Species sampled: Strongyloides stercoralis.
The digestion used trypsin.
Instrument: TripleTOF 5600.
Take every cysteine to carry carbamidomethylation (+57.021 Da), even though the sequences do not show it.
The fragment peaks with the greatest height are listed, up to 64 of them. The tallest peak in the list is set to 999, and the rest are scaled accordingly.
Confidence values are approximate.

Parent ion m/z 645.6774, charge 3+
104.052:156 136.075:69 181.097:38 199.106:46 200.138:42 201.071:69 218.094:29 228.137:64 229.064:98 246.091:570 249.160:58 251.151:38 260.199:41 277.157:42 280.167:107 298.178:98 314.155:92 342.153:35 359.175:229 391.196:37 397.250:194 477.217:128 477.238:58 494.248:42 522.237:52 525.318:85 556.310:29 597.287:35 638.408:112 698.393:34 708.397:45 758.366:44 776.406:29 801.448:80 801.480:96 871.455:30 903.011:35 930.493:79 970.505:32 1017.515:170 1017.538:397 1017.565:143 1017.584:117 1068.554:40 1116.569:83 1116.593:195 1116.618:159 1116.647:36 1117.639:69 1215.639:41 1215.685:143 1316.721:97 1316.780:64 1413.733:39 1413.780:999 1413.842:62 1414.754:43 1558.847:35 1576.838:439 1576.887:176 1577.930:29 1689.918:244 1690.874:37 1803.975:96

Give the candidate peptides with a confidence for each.
MNIYPTVVSEYLQHIK 0.99

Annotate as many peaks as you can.
104.052 is immonium M, 136.075 is immonium Y, 181.097 is int. PT-H2O, 199.106 is int. PT, 218.094 is a(2), 229.064 is b(2)-NH3, 246.091 is b(2), 249.160 is int. IY-CO, 251.151 is int. HI, 260.199 is y(2), 277.157 is int. IY, 280.167 is int. PTV-H2O, 298.178 is int. PTV, 342.153 is b(3)-NH3, 359.175 is b(3), 391.196 is int. NIY, 397.250 is y(3), 522.237 is b(4), 525.318 is y(4), 638.408 is y(5), 698.393 is y(12)-H2O²⁺, 801.448 is y(6), 930.493 is y(7), 1017.538 is y(8), 1116.593 is y(9), 1215.685 is y(10), 1316.721 is y(11), 1413.780 is y(12), 1558.847 is y(13)-H2O, 1576.838 is y(13), 1689.918 is y(14), 1803.975 is y(15)